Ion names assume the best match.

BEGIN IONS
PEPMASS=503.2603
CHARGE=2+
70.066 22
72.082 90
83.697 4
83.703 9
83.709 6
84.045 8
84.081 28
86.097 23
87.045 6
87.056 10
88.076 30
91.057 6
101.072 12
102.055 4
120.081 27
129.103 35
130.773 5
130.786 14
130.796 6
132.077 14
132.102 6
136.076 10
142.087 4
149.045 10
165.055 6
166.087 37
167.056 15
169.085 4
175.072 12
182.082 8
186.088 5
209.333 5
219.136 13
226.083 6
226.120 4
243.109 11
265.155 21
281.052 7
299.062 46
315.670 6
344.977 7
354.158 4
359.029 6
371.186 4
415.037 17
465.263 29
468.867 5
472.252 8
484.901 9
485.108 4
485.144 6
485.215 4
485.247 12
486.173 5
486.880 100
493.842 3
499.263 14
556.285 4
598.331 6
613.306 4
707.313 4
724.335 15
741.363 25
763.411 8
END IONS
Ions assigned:
y1: 166.087
y2: 265.155
y7: 763.411
b2: 243.109
b4: 485.247
b5: 556.285
b6: 613.306
b7: 741.363
b7^2+: 371.186
b2-17: 226.083
b7-17: 724.335
a1: 87.056
V immonium: 72.082
Q-17 immonium: 84.045
K-17 immonium: 84.081
Q immonium: 101.072
F immonium: 120.081
Plausible peptides:
1. NQKNAGQVF (confidence 99%)
Calculated mass: 1004.5039 Da
Explained intensity: 36%
Bonds covered: 6 of 8
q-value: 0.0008
From protein: Synaptojanin-1 (SYNJ1, O43426)
Protein positions: 762-770
Taxon: Homo sapiens

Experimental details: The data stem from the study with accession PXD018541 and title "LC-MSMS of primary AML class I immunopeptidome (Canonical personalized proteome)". The sample is from Homo sapiens. Experimental condition: material: leukemic blasts; clinical group: acute myeloid leukemia; extract: MHC class I peptides. No protease digestion was performed before the peptides were measured. Acquired on Q Exactive HF.